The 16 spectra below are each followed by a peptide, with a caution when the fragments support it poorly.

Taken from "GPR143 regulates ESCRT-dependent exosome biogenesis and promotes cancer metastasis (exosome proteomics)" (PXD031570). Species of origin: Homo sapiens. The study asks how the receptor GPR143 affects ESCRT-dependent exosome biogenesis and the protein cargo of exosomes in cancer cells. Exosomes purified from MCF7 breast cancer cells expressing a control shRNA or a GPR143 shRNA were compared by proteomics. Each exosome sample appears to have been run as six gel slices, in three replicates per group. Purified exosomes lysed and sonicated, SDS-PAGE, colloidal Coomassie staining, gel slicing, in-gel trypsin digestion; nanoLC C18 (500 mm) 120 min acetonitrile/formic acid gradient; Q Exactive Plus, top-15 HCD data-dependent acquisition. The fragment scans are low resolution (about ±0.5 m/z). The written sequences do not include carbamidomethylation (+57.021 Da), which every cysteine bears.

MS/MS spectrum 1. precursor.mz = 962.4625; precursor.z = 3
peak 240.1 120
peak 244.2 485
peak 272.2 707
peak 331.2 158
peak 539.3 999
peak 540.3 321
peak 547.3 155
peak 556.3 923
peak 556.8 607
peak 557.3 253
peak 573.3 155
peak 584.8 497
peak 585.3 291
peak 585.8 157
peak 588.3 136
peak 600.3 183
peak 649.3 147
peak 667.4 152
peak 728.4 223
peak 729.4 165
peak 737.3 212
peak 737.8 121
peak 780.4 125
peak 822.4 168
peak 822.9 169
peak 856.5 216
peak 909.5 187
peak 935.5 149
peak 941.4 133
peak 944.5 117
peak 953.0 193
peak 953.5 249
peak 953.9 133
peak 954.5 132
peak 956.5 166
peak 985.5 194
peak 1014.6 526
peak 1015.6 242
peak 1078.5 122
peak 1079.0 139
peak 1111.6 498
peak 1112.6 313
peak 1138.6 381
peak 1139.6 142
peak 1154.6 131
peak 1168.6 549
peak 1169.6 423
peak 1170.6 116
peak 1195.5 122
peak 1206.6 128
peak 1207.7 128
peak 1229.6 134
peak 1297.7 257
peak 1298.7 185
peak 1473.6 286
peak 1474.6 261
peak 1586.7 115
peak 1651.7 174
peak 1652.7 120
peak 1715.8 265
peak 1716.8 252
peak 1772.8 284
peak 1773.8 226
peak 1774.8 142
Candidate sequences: unassigned

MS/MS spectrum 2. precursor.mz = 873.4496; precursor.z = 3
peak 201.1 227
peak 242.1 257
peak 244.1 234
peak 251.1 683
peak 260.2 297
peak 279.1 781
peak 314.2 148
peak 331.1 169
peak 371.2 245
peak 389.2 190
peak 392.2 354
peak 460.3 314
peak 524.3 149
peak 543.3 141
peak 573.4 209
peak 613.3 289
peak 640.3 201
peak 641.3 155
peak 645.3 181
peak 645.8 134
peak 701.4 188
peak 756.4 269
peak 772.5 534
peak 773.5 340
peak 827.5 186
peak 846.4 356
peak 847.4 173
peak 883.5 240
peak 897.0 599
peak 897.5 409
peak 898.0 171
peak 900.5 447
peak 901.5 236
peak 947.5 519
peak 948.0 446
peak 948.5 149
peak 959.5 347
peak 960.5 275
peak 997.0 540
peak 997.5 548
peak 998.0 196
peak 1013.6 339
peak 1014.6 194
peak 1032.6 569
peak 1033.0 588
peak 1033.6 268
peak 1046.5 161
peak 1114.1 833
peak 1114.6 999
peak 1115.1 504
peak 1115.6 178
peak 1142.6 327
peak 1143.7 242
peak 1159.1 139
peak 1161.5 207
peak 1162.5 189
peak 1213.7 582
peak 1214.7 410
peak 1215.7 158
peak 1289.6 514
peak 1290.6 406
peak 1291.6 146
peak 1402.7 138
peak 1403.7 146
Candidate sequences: none found

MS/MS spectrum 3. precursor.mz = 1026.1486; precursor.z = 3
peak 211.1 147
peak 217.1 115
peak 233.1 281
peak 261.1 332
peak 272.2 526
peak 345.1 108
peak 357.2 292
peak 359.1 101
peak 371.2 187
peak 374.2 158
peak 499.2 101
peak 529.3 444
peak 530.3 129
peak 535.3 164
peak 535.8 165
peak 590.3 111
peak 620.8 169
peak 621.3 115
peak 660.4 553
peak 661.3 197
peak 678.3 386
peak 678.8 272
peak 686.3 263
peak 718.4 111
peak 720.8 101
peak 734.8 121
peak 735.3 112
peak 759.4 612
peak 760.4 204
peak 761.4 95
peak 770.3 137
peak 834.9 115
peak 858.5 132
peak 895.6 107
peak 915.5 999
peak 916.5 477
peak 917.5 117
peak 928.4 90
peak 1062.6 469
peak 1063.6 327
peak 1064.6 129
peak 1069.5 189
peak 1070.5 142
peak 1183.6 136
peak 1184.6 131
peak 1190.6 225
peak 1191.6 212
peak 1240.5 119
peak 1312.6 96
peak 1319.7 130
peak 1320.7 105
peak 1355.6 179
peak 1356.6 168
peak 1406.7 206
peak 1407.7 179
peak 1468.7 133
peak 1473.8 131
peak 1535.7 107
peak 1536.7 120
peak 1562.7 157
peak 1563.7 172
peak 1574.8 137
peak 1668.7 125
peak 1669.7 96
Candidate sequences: unidentified

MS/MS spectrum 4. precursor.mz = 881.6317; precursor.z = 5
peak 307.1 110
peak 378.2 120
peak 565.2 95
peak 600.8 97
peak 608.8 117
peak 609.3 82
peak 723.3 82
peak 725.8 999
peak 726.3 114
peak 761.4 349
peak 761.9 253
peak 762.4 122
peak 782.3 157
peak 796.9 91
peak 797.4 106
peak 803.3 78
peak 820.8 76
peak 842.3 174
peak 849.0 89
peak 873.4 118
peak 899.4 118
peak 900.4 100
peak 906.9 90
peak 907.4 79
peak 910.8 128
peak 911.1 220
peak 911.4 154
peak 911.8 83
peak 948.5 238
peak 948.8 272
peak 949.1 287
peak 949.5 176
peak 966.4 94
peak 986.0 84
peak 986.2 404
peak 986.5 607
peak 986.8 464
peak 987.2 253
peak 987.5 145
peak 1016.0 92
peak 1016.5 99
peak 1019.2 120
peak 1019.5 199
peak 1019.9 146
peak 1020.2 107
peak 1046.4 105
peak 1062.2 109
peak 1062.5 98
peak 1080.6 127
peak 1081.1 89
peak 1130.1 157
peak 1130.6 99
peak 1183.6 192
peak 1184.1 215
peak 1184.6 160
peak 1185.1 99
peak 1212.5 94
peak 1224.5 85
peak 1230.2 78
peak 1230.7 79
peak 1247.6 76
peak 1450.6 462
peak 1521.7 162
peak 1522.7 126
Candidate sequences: no peptide assigned

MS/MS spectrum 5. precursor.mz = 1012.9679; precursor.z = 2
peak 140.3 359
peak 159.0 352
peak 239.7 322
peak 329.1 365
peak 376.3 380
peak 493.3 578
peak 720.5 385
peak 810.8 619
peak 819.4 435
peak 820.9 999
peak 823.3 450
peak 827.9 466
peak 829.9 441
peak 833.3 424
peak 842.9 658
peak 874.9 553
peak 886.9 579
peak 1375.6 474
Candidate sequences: no peptide assigned

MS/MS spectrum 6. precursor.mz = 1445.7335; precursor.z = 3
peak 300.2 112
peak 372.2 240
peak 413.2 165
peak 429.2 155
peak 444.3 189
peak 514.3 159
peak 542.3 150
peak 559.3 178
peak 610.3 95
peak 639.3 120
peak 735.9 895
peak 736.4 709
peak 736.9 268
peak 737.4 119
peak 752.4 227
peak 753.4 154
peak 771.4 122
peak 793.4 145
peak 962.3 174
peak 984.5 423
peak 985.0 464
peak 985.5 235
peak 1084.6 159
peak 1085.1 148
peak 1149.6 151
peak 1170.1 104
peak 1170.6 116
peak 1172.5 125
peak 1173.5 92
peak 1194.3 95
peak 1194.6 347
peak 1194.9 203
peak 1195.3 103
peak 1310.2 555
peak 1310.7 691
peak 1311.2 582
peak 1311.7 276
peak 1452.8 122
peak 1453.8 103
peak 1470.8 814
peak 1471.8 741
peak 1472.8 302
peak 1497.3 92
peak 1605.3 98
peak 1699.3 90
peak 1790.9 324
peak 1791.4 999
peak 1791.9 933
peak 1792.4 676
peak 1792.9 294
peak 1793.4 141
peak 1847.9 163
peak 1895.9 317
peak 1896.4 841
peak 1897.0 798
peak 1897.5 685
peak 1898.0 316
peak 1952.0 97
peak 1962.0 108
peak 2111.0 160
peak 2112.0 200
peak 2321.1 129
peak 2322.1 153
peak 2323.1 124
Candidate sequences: not identified

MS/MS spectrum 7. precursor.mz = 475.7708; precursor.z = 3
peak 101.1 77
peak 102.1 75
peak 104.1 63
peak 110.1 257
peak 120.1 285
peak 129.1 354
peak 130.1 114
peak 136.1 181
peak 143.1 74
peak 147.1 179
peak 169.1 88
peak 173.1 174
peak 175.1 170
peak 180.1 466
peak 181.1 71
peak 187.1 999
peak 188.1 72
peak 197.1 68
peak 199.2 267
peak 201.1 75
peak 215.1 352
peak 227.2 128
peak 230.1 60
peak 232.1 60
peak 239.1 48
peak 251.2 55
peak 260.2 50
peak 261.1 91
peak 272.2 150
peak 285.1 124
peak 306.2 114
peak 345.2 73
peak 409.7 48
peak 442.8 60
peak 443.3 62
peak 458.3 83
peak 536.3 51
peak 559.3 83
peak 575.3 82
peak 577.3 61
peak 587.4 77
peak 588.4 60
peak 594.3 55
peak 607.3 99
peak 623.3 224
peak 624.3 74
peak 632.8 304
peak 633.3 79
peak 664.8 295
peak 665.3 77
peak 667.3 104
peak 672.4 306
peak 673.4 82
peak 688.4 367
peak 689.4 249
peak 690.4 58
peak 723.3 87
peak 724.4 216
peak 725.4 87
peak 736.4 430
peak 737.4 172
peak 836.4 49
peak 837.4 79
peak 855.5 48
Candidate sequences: none found

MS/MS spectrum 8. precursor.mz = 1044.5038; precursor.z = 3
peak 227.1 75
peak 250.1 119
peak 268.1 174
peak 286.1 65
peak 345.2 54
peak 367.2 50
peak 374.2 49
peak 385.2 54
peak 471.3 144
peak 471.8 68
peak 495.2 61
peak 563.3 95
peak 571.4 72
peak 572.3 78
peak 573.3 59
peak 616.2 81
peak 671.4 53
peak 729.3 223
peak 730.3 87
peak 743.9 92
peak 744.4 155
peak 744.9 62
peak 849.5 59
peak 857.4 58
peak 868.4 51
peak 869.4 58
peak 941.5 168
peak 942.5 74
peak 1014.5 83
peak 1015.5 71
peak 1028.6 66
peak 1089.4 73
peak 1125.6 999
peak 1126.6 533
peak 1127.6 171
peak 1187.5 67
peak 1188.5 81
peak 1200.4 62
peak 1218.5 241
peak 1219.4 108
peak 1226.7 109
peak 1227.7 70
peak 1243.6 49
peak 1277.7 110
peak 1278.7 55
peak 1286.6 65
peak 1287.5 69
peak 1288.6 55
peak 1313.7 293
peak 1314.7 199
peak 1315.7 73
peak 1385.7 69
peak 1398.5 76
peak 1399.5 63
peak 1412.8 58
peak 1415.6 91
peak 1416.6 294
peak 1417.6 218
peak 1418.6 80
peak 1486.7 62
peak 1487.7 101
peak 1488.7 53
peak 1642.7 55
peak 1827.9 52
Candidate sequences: no confident match

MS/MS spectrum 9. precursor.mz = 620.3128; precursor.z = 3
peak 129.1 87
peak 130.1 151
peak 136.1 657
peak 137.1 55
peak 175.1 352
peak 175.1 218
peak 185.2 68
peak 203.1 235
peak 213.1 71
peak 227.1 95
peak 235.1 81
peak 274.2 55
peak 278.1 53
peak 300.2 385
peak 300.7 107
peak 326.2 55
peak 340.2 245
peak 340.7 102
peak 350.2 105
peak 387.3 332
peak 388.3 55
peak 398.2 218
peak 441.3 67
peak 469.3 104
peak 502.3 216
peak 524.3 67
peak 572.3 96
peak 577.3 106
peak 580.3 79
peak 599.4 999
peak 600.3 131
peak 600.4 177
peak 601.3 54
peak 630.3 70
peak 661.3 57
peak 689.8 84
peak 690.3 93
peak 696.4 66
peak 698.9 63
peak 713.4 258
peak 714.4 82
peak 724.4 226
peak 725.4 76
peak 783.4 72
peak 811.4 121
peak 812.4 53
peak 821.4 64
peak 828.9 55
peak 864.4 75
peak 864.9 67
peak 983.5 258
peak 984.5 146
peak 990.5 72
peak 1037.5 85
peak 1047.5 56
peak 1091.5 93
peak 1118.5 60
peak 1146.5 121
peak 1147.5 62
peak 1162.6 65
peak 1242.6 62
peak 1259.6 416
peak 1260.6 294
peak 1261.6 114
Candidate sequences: unidentified

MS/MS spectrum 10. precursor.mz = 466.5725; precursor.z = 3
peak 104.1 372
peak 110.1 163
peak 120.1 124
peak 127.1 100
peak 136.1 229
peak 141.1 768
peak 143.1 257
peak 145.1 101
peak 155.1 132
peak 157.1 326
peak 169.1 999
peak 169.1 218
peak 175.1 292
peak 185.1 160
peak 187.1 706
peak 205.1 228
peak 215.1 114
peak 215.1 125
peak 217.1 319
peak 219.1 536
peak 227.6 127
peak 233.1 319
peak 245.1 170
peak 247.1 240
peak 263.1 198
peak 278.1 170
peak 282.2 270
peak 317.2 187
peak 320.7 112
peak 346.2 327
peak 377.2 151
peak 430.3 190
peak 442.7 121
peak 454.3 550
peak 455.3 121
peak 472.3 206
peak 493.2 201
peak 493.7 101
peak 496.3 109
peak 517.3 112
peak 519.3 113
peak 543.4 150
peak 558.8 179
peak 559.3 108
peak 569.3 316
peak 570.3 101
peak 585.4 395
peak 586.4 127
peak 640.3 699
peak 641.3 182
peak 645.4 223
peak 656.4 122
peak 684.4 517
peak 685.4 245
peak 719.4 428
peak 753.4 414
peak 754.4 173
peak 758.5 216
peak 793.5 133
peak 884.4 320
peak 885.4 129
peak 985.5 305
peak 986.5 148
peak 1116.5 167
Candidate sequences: no confident match

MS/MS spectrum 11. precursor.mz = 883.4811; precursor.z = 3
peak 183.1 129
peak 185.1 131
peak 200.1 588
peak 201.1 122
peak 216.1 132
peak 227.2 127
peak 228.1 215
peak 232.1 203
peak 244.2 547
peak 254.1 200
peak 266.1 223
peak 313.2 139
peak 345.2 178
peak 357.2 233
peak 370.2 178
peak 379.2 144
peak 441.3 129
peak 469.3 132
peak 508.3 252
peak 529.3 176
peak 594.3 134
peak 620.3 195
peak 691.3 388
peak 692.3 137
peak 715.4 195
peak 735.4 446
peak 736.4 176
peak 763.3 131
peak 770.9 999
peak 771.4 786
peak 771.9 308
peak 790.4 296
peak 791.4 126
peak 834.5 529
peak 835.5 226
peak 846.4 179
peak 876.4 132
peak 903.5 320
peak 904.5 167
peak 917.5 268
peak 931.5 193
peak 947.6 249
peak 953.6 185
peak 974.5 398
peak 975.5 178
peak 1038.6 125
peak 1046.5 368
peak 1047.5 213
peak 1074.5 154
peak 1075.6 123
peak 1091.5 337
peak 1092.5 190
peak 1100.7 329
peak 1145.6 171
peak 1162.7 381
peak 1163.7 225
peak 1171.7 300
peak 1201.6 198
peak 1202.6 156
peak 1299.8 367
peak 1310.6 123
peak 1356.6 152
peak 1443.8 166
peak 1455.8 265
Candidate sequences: none found

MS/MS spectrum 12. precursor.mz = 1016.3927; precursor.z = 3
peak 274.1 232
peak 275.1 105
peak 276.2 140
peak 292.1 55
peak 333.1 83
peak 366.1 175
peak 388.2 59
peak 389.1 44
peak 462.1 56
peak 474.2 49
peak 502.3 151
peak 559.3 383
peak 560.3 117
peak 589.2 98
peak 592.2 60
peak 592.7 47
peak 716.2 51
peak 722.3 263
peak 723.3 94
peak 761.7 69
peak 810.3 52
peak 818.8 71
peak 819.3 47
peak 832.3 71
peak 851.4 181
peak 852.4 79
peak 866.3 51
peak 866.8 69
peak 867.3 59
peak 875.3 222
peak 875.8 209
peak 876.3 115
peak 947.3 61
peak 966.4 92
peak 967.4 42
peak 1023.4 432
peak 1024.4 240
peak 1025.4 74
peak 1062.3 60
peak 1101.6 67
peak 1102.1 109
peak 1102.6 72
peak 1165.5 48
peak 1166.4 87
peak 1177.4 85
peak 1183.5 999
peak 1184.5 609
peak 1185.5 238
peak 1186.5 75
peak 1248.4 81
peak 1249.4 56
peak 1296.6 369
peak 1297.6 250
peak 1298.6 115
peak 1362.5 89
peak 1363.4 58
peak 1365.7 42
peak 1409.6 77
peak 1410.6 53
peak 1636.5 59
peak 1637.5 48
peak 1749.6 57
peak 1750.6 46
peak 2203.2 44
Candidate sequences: no peptide assigned

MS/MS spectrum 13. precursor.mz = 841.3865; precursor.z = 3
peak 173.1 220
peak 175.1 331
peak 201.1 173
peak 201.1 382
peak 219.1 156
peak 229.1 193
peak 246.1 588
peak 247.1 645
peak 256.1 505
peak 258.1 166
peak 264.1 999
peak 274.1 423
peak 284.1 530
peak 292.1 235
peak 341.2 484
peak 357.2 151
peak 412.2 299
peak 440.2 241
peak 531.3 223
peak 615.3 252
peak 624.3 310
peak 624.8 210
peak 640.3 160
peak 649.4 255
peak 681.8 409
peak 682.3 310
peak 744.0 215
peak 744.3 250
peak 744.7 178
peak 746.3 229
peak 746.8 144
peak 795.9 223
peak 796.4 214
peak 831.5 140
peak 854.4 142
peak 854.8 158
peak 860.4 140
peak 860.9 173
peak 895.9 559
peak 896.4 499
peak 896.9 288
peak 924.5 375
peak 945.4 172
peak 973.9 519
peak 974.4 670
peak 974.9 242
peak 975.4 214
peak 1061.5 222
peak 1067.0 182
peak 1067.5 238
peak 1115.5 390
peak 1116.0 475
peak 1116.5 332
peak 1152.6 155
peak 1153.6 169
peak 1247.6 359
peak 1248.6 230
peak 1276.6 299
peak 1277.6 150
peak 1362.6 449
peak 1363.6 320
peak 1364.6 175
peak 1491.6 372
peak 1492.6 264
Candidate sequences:
1) IASS[Phospho]IVAQT[Phospho]AGIPTLPWSGS[Phospho]GLR (0.15)
2) IASS[Phospho]IVAQT[Phospho]AGIPTLPWS[Phospho]GSGLR (0.15)
3) IAS[Phospho]SIVAQT[Phospho]AGIPTLPWSGS[Phospho]GLR (0.10)
4) IAS[Phospho]SIVAQT[Phospho]AGIPTLPWS[Phospho]GSGLR (0.10)
Too few site-determining ions to place the modification firmly.
Fragment ions for the leading candidate: 173.1 y3(2+) | 175.1 y1 | 341.2 b4-98 | 531.3 b11-98(2+) | 624.3 b7-98 | 682.3 y12(2+) | 744.3 y7-98 | 746.3 y14(2+) | 1061.5 b11-98 | 1152.6 y11-98 | 1153.6 y10 | 1491.6 y14 | 1492.6 y14+i

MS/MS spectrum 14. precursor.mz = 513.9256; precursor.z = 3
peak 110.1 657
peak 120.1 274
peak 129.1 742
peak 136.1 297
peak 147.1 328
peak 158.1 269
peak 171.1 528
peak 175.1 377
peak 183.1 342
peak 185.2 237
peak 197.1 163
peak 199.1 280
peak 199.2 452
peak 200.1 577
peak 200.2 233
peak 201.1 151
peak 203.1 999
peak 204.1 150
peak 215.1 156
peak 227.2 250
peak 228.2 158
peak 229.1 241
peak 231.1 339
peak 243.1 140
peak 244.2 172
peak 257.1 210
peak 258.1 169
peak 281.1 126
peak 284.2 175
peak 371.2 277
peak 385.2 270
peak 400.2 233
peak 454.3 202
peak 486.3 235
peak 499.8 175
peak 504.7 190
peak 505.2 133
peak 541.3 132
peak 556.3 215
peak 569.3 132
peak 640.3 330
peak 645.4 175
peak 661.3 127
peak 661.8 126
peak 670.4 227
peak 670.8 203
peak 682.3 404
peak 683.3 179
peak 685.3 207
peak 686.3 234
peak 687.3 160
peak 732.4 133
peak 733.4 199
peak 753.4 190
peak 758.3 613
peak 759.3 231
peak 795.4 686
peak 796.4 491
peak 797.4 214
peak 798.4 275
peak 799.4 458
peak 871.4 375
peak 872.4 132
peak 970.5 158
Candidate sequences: unknown

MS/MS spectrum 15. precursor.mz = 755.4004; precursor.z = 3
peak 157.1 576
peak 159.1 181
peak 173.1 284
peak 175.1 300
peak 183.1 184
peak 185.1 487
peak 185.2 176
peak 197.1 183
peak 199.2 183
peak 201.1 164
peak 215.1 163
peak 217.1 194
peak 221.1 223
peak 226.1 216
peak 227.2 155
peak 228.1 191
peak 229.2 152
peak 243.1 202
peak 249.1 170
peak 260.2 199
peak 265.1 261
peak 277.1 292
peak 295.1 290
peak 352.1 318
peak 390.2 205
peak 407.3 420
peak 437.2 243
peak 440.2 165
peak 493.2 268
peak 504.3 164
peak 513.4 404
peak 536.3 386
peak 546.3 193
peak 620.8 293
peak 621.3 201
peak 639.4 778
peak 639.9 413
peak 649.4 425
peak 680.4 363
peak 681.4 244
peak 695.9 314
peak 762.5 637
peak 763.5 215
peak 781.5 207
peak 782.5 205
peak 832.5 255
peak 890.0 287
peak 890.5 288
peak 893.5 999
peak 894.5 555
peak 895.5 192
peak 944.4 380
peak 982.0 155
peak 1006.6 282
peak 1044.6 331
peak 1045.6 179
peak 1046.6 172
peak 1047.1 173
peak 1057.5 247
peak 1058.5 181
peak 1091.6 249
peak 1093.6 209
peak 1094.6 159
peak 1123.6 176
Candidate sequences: not identified

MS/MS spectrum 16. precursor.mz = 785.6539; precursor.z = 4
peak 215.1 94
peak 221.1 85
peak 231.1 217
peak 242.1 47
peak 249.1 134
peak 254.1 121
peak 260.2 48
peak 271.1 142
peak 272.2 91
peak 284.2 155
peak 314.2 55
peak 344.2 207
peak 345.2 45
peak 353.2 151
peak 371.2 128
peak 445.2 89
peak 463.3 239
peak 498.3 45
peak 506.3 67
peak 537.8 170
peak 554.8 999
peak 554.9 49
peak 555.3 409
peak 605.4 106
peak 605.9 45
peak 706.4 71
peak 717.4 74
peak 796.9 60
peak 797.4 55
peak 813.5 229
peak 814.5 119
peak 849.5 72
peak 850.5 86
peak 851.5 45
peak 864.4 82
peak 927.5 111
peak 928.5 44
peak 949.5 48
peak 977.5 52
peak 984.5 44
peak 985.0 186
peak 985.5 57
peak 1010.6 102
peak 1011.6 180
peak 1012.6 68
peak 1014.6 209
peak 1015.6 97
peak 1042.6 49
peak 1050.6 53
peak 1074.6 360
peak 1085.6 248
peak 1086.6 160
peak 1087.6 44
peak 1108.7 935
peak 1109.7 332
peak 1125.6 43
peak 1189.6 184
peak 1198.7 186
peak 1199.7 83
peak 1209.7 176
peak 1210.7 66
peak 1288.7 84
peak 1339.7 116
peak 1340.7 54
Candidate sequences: unidentified